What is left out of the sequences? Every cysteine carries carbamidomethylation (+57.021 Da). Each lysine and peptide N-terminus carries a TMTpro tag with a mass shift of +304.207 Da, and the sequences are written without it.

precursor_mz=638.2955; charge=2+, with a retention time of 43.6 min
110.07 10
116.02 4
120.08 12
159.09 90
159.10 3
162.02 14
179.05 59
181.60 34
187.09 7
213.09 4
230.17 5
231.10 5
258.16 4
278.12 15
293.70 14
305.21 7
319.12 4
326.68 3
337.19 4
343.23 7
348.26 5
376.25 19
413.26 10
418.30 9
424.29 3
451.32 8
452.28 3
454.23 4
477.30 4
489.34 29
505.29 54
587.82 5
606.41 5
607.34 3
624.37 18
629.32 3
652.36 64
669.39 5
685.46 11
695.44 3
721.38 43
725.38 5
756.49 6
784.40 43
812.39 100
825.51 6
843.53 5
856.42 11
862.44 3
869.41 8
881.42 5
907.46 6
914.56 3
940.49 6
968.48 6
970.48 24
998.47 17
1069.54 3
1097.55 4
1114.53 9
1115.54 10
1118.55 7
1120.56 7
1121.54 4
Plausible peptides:
- AEFCWVC, 98%
Formula: C51[13C]7H83N11[15N]2O15S2; Precursor mass error: +1.2 ppm; Source protein: E3 ubiquitin-protein ligase ARIH1 (Arih1, Q9Z1K5); Position in protein: 367-373; Precursor neutral mass: 1274.576 Da; Specificity: one end was not made by the enzyme; Order not fixed by the main ion series: none
Explained peaks: y1 179.05, y2 278.12, b1 376.25, b2 505.29, b3 652.36, b4 812.39, b5 998.47, b6 1097.55, a1 348.26, a2 477.30, a3 624.37, a4 784.40, a5 970.48, a6 1069.54, immonium F 120.08, immonium W 159.09, tag ion 305.21

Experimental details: The sample analysed here came from Mus musculus. The sample: multiplex: pooled TMTpro-16plex channels of mixed experimental conditions. Proteins were proteolysed with trypsin. For these measurements the instrument was Orbitrap Eclipse and fragmentation was done by HCD.